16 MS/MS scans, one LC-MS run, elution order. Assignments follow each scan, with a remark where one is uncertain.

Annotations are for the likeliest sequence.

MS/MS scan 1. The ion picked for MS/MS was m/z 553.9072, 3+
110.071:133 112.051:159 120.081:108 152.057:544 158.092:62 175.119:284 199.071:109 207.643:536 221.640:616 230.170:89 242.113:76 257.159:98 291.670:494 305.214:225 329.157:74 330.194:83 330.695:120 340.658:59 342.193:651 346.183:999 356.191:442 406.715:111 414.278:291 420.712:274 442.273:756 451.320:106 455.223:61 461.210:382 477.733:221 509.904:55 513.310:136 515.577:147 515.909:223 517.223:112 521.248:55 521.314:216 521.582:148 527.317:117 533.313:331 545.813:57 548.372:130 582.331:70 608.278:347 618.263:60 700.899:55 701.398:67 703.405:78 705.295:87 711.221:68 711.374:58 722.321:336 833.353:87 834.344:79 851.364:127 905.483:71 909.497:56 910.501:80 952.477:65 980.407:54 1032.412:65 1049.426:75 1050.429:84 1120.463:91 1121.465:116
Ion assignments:
- 110.071: immonium H
- 120.081: immonium F
- 158.092: y1-NH3
- 175.119: y1
- 221.640: b1++
- 257.159: b2++
- 291.670: b3-H3PO4++
- 305.214: intact tag
- 329.157: y3-NH3
- 340.658: b3++
- 346.183: y3
- 356.191: b4-H3PO4++
- 414.278: a1
- 420.712: b5-H3PO4++
- 442.273: b1
- 461.210: y4
- 477.733: b6-H3PO4++
- 513.310: b2
- 521.248: parent-H3PO4+++
- 582.331: b3-H3PO4
- 608.278: y5
- 705.295: y6-NH3
- 711.374: b4-H3PO4
- 722.321: y6
- 833.353: y7-H2O
- 834.344: y7-NH3
- 851.364: y7
- 980.407: y8
- 1049.426: y9-H3PO4
- 1050.429: y9-H3PO4 isotope
- 1120.463: y10-H3PO4
- 1121.465: y10-H3PO4 isotope
Best match: (tmtpro)-HAS(ph)EENFDGNR
ID confidence: near certain, 99%
PTMs: a TMTpro tag on the N-terminus and phosphorylation on S3 | Elemental formula: C59[13C]7H100N19[15N]2O27P | Monoisotopic mass: 1658.7011 Da | Intensity explained: 60% | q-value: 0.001

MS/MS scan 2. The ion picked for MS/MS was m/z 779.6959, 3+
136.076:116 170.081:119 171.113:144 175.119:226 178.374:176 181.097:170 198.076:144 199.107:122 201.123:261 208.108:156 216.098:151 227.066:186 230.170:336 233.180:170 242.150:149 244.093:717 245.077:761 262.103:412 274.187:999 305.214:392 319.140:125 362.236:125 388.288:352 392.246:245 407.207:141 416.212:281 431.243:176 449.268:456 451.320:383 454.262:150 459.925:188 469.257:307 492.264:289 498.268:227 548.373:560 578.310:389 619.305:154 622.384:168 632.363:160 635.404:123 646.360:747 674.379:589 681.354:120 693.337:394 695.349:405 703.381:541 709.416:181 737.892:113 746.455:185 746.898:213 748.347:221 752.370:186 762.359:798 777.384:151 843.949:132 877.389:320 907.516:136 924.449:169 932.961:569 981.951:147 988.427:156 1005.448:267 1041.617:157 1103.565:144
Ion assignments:
- 244.093: y2-H2O
- 245.077: y2-NH3
- 262.103: y2
- 305.214: intact tag
- 362.236: b1
- 578.310: b3
- 646.360: b7-H3PO4++
- 693.337: b4
- 695.349: b7++
- 703.381: b8-H3PO4++
- 746.898: b9-H3PO4++
- 752.370: b8++
- 762.359: b5-H3PO4
- 932.961: b12-H3PO4++
- 981.951: b12++
- 988.427: y14++
Best match: (tmtpro)-GTDDS(ph)PK(tmtpro)NSQEDLQD
ID confidence: near certain, 99%
PTMs: a TMTpro tag on the N-terminus, phosphorylation on S5 and a TMTpro tag on K7 | Elemental formula: C80[13C]14H152N21[15N]4O41P | Monoisotopic mass: 2336.0666 Da | Intensity explained: 39% | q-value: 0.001

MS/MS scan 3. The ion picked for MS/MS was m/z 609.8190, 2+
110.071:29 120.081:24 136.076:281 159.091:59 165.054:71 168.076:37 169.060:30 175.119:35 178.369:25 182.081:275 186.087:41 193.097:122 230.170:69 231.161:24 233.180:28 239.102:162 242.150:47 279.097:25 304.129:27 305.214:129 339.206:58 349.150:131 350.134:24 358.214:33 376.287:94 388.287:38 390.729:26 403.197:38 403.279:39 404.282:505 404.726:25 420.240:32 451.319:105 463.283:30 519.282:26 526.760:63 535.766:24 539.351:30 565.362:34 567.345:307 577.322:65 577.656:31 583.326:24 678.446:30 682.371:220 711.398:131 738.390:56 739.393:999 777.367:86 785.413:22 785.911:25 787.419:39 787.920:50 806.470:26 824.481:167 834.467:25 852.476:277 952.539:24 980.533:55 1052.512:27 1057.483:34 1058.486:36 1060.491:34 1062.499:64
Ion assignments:
- 136.076: immonium Y
- 182.081: y1
- 186.087: QG internal
- 239.102: y2
- 242.150: LQ internal
- 279.097: YN(deam) internal
- 305.214: intact tag
- 349.150: y3-H2O
- 350.134: y3-NH3
- 376.287: a1
- 404.282: b1
- 539.351: a2
- 567.345: b2
- 682.371: b3
- 711.398: a4
- 739.393: b4
- 824.481: a5
- 834.467: b5-H2O
- 852.476: b5
- 952.539: a6
- 980.533: b6
Best match: (tmtpro)-VYN(deam)GLQGY
ID confidence: near certain, 99%
PTMs: a TMTpro tag on the N-terminus and deamidation on N3 | Elemental formula: C50[13C]7H84N10[15N]2O17 | Monoisotopic mass: 1217.6253 Da | Intensity explained: 69% | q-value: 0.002

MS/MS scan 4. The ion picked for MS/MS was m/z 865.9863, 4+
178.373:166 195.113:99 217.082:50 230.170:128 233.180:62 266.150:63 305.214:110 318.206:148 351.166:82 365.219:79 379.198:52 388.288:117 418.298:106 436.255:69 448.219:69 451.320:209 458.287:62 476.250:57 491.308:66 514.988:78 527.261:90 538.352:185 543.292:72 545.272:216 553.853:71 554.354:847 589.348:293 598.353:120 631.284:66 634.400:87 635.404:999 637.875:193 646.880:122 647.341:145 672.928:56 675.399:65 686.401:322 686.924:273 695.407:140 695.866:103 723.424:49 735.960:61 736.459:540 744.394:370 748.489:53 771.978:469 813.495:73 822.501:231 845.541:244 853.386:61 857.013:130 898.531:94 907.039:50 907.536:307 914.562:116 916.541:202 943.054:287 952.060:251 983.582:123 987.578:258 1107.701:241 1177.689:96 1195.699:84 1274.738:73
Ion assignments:
- 195.113: PP internal
- 266.150: PPA internal
- 305.214: intact tag
- 318.206: y3++
- 365.219: PPAV internal
- 379.198: PPPS internal
- 418.298: b1
- 436.255: PPAVA internal
- 451.320: y1
- 476.250: PPPPS internal
- 538.352: y2
- 554.354: b4++
- 598.353: y9-H3PO4++
- 635.404: y3
- 646.880: y10-H3PO4++
- 647.341: y9++
- 675.399: b3
- 686.924: b7++
- 695.407: y11-H3PO4++
- 695.866: y10++
- 736.459: b8++
- 744.394: y11++
- 748.489: y4
- 771.978: b9++
- 813.495: b10-H2O++
- 822.501: b10++
- 845.541: y5
- 857.013: b11-H2O++
- 907.536: b12-H2O++
- 914.562: y6-H3PO4
- 916.541: b12++
- 943.054: b13-H2O++
- 952.060: b13++
- 987.578: b14++
- 1107.701: b4
- 1195.699: y9-H3PO4
Best match: (tmtpro)-LQEK(tmtpro)PPAVATSTAAPPPPSS(ph)PLPSK(tmtpro)
ID confidence: very likely, 95%
PTMs: a TMTpro tag on the N-terminus, a TMTpro tag on K4, phosphorylation on S20 and a TMTpro tag on K25 | Elemental formula: C135[13C]21H258N31[15N]6O47P | Monoisotopic mass: 3459.9200 Da | Intensity explained: 73%

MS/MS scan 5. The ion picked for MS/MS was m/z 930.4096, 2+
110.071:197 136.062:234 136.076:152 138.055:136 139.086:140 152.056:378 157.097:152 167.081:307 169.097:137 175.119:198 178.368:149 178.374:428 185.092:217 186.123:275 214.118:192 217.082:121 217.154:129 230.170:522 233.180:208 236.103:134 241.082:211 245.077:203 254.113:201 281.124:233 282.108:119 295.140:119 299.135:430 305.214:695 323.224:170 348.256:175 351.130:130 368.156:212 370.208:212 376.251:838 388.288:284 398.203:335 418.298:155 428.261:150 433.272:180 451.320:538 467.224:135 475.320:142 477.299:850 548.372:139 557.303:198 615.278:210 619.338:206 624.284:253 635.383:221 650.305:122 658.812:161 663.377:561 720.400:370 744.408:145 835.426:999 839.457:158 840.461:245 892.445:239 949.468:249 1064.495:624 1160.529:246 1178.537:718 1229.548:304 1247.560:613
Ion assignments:
- 217.154: y2
- 281.124: PSN-H2O internal
- 299.135: PSN internal
- 305.214: intact tag
- 348.256: a1
- 376.251: b1
- 398.203: PSNV internal
- 477.299: b2
- 635.383: a3
- 663.377: b3
- 720.400: b4
- 835.426: b5
- 892.445: b6
- 949.468: b7
- 1064.495: b8
- 1160.529: b9-H2O
- 1178.537: b9
- 1247.560: b10-H3PO4
Best match: (tmtpro)-ATWGDGGDNS(ph)PSNVV
ID confidence: near certain, 98%
PTMs: a TMTpro tag on the N-terminus and phosphorylation on S10 | Elemental formula: C69[13C]7H116N19[15N]2O31P | Monoisotopic mass: 1858.8059 Da | Intensity explained: 47% | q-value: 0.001

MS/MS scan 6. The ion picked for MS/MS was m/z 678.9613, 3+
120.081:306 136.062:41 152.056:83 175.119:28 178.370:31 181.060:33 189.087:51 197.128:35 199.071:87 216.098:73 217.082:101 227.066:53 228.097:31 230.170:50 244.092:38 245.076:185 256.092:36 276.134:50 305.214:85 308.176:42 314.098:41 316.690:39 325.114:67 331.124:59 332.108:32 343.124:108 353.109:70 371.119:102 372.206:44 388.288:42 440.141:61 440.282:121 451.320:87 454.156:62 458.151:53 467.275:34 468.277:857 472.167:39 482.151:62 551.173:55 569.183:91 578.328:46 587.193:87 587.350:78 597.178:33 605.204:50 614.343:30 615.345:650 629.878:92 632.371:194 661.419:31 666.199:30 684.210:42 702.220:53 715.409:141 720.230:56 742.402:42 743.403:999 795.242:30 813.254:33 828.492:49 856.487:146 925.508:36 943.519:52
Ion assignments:
- 120.081: immonium F
- 181.060: SE(-h2o)-H2O internal
- 189.087: SE-CO internal
- 199.071: SE(-h2o) internal
- 216.098: SQ internal
- 217.082: SE internal
- 227.066: y2-H2O
- 244.092: QD internal
- 245.076: y2
- 276.134: FQ internal
- 305.214: intact tag
- 314.098: y3-H2O
- 331.124: SQD internal
- 332.108: y3
- 440.282: a1
- 468.277: b1
- 587.193: y6-H2O
- 587.350: a2
- 605.204: y6
- 615.345: b2
- 702.220: y7-H2O
- 715.409: a3
- 720.230: y7
- 743.403: b3
- 828.492: a4
- 856.487: b4
- 925.508: b5-H2O
- 943.519: b5
Best match: (tmtpro)-YFQISQDEDGSESE(-h2o)D
ID confidence: long shot, 30%
Could also be: (tmtpro)-YFQISQDEDGSESED(-h2o) (long shot, 25%); (tmtpro)-YFQISQDEDGSES(-h2o)ED (long shot, 20%); (tmtpro)-YFQISQDEDGS(-h2o)ESED (long shot, 5%)
The peaks do not settle the modification site.

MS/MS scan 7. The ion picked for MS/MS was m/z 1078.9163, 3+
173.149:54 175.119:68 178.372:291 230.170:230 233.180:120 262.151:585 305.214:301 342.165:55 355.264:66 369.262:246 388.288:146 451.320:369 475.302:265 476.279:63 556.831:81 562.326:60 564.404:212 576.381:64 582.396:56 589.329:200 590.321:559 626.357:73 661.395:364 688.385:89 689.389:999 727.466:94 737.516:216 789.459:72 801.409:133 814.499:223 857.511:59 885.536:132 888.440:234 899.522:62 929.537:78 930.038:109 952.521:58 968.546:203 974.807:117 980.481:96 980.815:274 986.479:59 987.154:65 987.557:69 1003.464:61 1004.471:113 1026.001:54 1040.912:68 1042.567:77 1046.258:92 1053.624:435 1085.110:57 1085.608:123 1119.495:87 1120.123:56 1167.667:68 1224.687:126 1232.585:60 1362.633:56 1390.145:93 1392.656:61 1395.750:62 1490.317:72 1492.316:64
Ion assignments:
- 305.214: intact tag
- 451.320: y1
- 476.279: b2
- 562.326: a3
- 564.404: y2
- 590.321: b3
- 661.395: a4
- 689.389: b4
- 727.466: y3
- 814.499: y4
- 857.511: y10++
- 885.536: y5
- 899.522: b6
- 929.537: y12++
- 930.038: y12++ isotope
- 968.546: b7-H3PO4
- 1042.567: b15-H3PO4++
- 1046.258: parent-H3PO4+++
- 1053.624: y7
- 1085.110: y15++
- 1085.608: y15++ isotope
- 1167.667: y8
- 1224.687: y18-H3PO4++
Best match: (tmtpro)-GNNVPLS(ph)PVDGSNK(tmtpro)NPAASYLK(tmtpro)
ID confidence: near certain, 99%
PTMs: a TMTpro tag on the N-terminus, phosphorylation on S7, a TMTpro tag on K14 and a TMTpro tag on K22 | Elemental formula: C121[13C]21H232N31[15N]6O45P | Monoisotopic mass: 3233.7267 Da | Intensity explained: 49% | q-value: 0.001

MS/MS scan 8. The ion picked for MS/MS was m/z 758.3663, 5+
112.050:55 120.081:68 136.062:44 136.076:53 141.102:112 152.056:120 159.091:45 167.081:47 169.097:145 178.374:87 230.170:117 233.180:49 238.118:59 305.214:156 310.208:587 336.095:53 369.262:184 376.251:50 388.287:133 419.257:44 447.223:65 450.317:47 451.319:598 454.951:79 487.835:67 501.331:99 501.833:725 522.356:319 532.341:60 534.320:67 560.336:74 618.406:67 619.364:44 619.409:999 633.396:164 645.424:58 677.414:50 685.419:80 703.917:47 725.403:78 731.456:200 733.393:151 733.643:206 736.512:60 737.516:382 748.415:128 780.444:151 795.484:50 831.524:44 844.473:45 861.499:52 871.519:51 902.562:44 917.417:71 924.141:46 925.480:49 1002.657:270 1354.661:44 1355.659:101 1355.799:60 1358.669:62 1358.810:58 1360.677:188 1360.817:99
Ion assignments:
- 141.102: PA-CO internal
- 159.091: immonium W
- 169.097: PA internal
- 305.214: intact tag
- 310.208: y3++
- 336.095: S(ph)PA internal
- 369.262: b1++
- 451.319: y1
- 501.833: b4++
- 522.356: y2
- 619.409: y3
- 633.396: b7-H3PO4++
- 731.456: b9-H3PO4++
- 737.516: b1
- 780.444: b9++
- 795.484: b10-H3PO4++
- 844.473: b10++
- 1002.657: b4
Best match: (tmtpro)-K(tmtpro)PPAPPS(ph)PVQSQS(ph)PS(ph)TNWS(ph)PAVPAK(tmtpro)
ID confidence: long shot, 35%
Could also be: (tmtpro)-K(tmtpro)PPAPPS(ph)PVQSQS(ph)PST(ph)NWS(ph)PAVPAK(tmtpro) (long shot, 15%); (tmtpro)-K(tmtpro)PPAPPS(ph)PVQS(ph)QS(ph)PSTNWS(ph)PAVPAK(tmtpro) (long shot, 15%)
The peaks do not settle the modification site.

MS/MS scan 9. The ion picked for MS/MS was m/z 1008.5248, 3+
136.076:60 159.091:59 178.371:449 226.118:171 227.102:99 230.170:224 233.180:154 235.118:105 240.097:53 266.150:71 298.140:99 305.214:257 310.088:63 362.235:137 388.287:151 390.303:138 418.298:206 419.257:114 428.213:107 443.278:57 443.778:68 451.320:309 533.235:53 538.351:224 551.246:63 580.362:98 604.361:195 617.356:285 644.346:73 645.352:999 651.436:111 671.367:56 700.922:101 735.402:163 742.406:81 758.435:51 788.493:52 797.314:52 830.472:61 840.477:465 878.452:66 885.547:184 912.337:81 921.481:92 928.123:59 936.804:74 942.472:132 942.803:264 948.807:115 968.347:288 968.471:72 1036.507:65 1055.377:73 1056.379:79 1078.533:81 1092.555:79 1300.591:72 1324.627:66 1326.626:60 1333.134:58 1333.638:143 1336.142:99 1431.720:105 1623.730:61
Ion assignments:
- 136.076: immonium Y
- 159.091: immonium W
- 305.214: intact tag
- 390.303: a1
- 418.298: b1
- 451.320: y1
- 580.362: y2
- 604.361: b3
- 700.922: y6++
- 735.402: b4
- 758.435: y7++
- 840.477: y4
- 921.481: b5
- 1036.507: b6
- 1092.555: b14++
- 1623.730: b12
Best match: (tmtpro)-LGEMWN(deam)NTAADDK(tmtpro)QPYEK(tmtpro)
ID confidence: very likely, 95%
PTMs: a TMTpro tag on the N-terminus, deamidation on N6, a TMTpro tag on K13 and a TMTpro tag on K18 | Elemental formula: C115[13C]21H210N26[15N]6O42S | Monoisotopic mass: 3022.5528 Da | Intensity explained: 27% | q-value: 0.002

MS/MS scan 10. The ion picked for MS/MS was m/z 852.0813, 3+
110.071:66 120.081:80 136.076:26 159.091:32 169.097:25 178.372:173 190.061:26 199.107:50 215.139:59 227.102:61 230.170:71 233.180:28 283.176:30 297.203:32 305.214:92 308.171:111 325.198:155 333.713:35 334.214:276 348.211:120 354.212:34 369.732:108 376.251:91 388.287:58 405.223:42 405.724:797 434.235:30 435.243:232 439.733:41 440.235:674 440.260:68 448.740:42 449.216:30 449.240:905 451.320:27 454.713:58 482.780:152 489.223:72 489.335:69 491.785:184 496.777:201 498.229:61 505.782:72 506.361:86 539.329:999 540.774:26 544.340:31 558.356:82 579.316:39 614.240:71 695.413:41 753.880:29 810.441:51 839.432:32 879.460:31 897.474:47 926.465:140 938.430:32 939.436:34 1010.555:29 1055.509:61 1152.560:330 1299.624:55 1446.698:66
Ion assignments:
- 110.071: immonium H
- 120.081: immonium F
- 169.097: PA internal
- 199.107: PE-CO internal
- 215.139: y2
- 227.102: PE internal
- 305.214: intact tag
- 325.198: PAR internal
- 348.211: b4-H3PO4++
- 354.212: y3-NH3
- 376.251: b1
- 405.724: b5-H3PO4++
- 449.240: b6-H3PO4++
- 454.713: b5++
- 489.223: b6-H2O++
- 489.335: b2
- 498.229: b6++
- 505.782: b7-H3PO4++
- 539.329: y5
- 558.356: b3-H3PO4
- 579.316: b8-H3PO4++
- 614.240: PESGQD internal
- 695.413: b4-H3PO4
- 810.441: b5-H3PO4
- 839.432: y8
- 897.474: b6-H3PO4
- 926.465: y9
- 1010.555: b7-H3PO4
- 1055.509: y10
- 1152.560: y11
- 1299.624: y12
- 1446.698: y13
Best match: (tmtpro)-ALS(ph)HDSIFFPESGQDPARPV
ID confidence: near certain, 99%
PTMs: a TMTpro tag on the N-terminus and phosphorylation on S3 | Elemental formula: C105[13C]7H170N27[15N]2O37P | Monoisotopic mass: 2553.2226 Da | Intensity explained: 62% | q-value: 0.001

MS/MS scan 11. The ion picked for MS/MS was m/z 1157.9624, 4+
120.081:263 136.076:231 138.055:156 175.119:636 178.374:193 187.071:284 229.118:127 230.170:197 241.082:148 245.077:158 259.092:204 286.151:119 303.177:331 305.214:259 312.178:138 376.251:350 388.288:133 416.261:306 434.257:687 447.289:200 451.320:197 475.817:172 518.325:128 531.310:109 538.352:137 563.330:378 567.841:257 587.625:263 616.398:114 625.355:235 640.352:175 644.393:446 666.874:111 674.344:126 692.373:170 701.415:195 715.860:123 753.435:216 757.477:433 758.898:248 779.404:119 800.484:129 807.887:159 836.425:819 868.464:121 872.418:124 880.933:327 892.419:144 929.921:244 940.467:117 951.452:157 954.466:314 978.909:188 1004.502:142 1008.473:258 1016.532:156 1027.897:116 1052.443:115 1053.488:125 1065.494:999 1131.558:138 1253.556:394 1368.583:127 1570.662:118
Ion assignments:
- 120.081: immonium F
- 175.119: y1
- 187.071: GE internal
- 229.118: VE internal
- 241.082: EE-H2O internal
- 245.077: DE internal
- 259.092: EE internal
- 286.151: y2-NH3
- 303.177: y2
- 305.214: intact tag
- 376.251: b1
- 416.261: y3
- 447.289: b2
- 475.817: b4++
- 518.325: b3
- 563.330: y4
- 567.841: b6-H3PO4++
- 625.355: b7-H3PO4++
- 674.344: b7++
- 692.373: y5
- 715.860: b8-H3PO4++
- 779.404: y6
- 836.425: y7
- 951.452: y8
- 978.909: b12-H3PO4++
- 1008.473: y9
- 1027.897: b12++
- 1052.443: b13-H3PO4++
- 1065.494: y10
- 1253.556: y12
- 1368.583: y13
Best match: (tmtpro)-AAAK(tmtpro)S(ph)DDT(ph)S(ph)DEDFVEEAGEEDGGSDGMGGDGSEFLQR
ID confidence: very likely, 95%
PTMs: a TMTpro tag on the N-terminus, a TMTpro tag on K4, phosphorylation on S5, phosphorylation on T8 and phosphorylation on S9 | Elemental formula: C167[13C]14H279N44[15N]4O85P3S | Monoisotopic mass: 4627.8269 Da | Intensity explained: 55% | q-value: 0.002

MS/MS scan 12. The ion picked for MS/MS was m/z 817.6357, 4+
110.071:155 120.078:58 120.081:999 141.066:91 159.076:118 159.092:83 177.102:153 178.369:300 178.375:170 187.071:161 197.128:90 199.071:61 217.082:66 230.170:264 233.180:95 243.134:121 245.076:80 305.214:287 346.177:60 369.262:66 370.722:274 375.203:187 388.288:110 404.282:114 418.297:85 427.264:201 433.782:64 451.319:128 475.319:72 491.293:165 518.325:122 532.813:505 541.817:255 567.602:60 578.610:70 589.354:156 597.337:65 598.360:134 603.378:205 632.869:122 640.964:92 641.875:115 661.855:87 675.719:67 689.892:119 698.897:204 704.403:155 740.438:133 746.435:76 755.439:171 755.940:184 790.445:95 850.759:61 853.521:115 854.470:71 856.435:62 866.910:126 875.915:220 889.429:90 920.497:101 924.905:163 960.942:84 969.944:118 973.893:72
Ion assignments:
- 110.071: immonium H
- 243.134: y2-H2O
- 305.214: intact tag
- 370.722: b4++
- 427.264: b5++
- 475.319: b2
- 491.293: b6++
- 532.813: b7-H2O++
- 541.817: b7++
- 589.354: b8-H2O++
- 598.360: b8++
- 603.378: b3
- 632.869: b9-H3PO4++
- 689.892: b10-H3PO4++
- 740.438: b4
- 746.435: b11-H3PO4++
- 853.521: b5
- 854.470: b13-H3PO4++
Best match: (tmtpro)-AVQHLQTIS(ph)NLSENQASEEEDELGEL
ID confidence: long shot, 25%
Could also be: (tmtpro)-AVQHLQTISNLSENQAS(ph)EEEDELGEL (long shot, 25%); (tmtpro)-AVQHLQT(ph)ISNLSENQASEEEDELGEL (long shot, 25%); (tmtpro)-AVQHLQTISNLS(ph)ENQASEEEDELGEL (long shot, 15%)
The peaks do not settle the modification site.

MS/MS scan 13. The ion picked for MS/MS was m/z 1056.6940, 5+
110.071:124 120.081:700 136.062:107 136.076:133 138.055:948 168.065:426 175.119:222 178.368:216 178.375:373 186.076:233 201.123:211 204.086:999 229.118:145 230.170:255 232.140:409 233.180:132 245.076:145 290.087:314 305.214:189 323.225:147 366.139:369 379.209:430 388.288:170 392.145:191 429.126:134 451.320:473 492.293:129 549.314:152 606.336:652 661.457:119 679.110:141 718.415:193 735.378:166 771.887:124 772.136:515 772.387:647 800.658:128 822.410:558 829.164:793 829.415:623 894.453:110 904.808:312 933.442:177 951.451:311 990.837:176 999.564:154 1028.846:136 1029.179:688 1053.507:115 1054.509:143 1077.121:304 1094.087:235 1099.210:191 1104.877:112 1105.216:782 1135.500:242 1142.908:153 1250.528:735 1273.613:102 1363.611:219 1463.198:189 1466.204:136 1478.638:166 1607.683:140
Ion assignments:
- 120.081: immonium F
- 175.119: y1
- 201.123: DI-CO internal
- 229.118: DI internal
- 232.140: y2
- 245.076: ED internal
- 305.214: intact tag
- 379.209: y3
- 392.145: FED internal
- 492.293: y4
- 549.314: y5
- 606.336: y6
- 718.415: b10+++
- 735.378: y7
- 822.410: y8
- 904.808: b15+++
- 933.442: y9-H2O
- 951.451: y9
- 990.837: b17+++
- 1029.179: b18+++
- 1077.121: b10++
- 1105.216: b20+++
- 1135.500: y11-H3PO4
- 1142.908: b21+++
- 1250.528: y12-H3PO4
- 1363.611: y13-H3PO4
- 1478.638: y14-H3PO4
- 1607.683: y15-H3PO4
Best match: (tmtpro)-VEK(tmtpro)EEEK(tmtpro)RPDGEEEDEEDIDLFEDIDS(ph)DESEGGLFGR at M+1
ID confidence: near certain, 98%
PTMs: a TMTpro tag on the N-terminus, a TMTpro tag on K3, a TMTpro tag on K7 and phosphorylation on S27 | Elemental formula: C202[13C]21H345N48[15N]6O90P | Monoisotopic mass: 5277.4344 Da | Intensity explained: 46% | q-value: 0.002

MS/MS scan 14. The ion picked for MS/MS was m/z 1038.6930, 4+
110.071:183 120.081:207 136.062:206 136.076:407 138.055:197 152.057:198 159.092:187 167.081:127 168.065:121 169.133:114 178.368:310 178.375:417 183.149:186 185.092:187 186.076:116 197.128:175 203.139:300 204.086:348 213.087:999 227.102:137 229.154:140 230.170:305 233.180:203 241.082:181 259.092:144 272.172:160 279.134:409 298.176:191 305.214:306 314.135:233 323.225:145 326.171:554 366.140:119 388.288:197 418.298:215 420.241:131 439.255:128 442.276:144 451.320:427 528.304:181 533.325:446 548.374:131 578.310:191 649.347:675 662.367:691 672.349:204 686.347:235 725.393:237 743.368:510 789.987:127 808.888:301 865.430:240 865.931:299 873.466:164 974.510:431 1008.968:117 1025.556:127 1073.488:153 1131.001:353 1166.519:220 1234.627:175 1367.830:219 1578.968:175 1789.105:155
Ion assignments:
- 110.071: immonium H
- 136.076: immonium Y
- 203.139: y2
- 305.214: intact tag
- 326.171: PDI internal
- 418.298: b1
- 439.255: PDIL internal
- 528.304: y5
- 533.325: b2
- 662.367: b3
- 686.347: b9++
- 743.368: b10++
- 808.888: b11++
- 865.430: b12++
- 865.931: b12++ isotope
- 873.466: b5
- 974.510: b6
- 1008.968: b15++
- 1073.488: b16++
- 1131.001: b17++
- 1166.519: b18++
- 1234.627: b8
Best match: (tmtpro)-IDEPNTPYHNMIGDDEDAYSDSEGNEVMT(ph)PDILA
ID confidence: long shot, 35%
Could also be: (tmtpro)-IDEPNTPYHNMIGDDEDAY(ph)SDSEGNEVMTPDILA (long shot, 25%); (tmtpro)-IDEPNTPYHNMIGDDEDAYSDS(ph)EGNEVMTPDILA (long shot, 15%); (tmtpro)-IDEPNTPYHNMIGDDEDAYS(ph)DSEGNEVMTPDILA (long shot, 15%)
The peaks do not settle the modification site.

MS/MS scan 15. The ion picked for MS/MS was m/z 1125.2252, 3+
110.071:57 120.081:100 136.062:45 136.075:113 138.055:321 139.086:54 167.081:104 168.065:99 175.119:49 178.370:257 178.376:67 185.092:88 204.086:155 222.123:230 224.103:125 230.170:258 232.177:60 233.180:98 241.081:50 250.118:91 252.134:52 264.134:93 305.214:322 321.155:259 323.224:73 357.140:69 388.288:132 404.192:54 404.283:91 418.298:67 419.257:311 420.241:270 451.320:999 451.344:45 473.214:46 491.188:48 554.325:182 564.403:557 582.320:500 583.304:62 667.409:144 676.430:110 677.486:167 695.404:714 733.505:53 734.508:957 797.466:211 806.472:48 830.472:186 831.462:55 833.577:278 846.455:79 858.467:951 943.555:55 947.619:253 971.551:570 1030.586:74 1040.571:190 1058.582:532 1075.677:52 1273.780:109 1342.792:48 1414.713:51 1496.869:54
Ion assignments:
- 136.075: immonium Y
- 167.081: SP-H2O internal
- 185.092: SP internal
- 252.134: PPG internal
- 305.214: intact tag
- 419.257: b1
- 451.320: y1
- 554.325: a2
- 564.403: y2
- 582.320: b2
- 667.409: a3
- 677.486: y3
- 695.404: b3
- 734.508: y4
- 797.466: y13-H3PO4++
- 830.472: a4
- 833.577: y5
- 846.455: y13++
- 858.467: b4
- 943.555: a5
- 947.619: y6
- 971.551: b5
- 1030.586: a6
- 1040.571: b6-H2O
- 1058.582: b6
- 1075.677: y7
- 1273.780: y9
- 1342.792: y10-H3PO4
- 1496.869: y12-H3PO4
Best match: (tmtpro)-NYLYLSPS(ph)GN(deam)TSPPGS(ph)PTQNVGLLK(tmtpro)
ID confidence: toss-up, 60%
Could also be: (tmtpro)-NYLYLSPSGNTS(ph)PPGS(ph)PTQNVGLLK(tmtpro) at M+1 (long shot, 20%); (tmtpro)-NYLYLSPS(ph)GNTSPPGS(ph)PTQNVGLLK(tmtpro) at M+1 (long shot, 5%)

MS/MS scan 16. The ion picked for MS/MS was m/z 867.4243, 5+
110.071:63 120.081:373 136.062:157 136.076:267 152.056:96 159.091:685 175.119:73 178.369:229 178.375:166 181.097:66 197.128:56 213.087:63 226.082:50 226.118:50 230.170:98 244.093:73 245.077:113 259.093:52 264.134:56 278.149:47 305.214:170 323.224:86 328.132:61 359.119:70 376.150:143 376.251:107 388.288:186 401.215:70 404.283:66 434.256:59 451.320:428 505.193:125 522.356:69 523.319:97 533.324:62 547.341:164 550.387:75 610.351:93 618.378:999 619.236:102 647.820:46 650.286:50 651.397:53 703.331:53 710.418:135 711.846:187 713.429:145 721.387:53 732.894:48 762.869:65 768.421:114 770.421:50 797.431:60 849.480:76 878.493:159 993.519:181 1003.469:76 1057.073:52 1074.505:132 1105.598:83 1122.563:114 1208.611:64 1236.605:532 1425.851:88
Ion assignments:
- 120.081: immonium F
- 136.076: immonium Y
- 159.091: immonium W
- 175.119: y1
- 305.214: intact tag
- 376.251: b1
- 401.215: y3
- 523.319: b2
- 610.351: b3
- 710.418: y6
- 713.429: y9++
- 1003.469: b6
- 1057.073: y16++
- 1074.505: b7
- 1105.598: y17++
- 1425.851: y9
Best match: (tmtpro)-AFSYDDALEDPAPM(ox)T(ph)PPPSDMGSIPWK(tmtpro)PVIPER at M+2
ID confidence: long shot, 30%
Could also be: (tmtpro)-AFSYDDALEDP(ox)APMT(ph)PPPSDMGSIPWK(tmtpro)PVIPER at M+2 (long shot, 20%); (tmtpro)-AFSYDDALEDPAP(ox)MT(ph)PPPSDMGSIPWK(tmtpro)PVIPER at M+2 (long shot, 20%); (tmtpro)-AFSYDDALEDPAPMT(ph)P(ox)PPSDMGSIPWK(tmtpro)PVIPER at M+2 (long shot, 20%)
The peaks do not settle the modification site.

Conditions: Origin (species): Mus musculus. Mouse pancreas tissue from a KRAS G12D PanIN model was analysed to study the role of BCKDK and BCKDH complex loss in pancreatic neoplasia. Phosphopeptides were enriched and quantified with TMT 16-plex labelling. Sample details: material: pancreas tissue; extract: phosphopeptide enrichment (Fe-NTA). The digesting enzyme was trypsin. Acquisition: HCD on Orbitrap Fusion Lumos.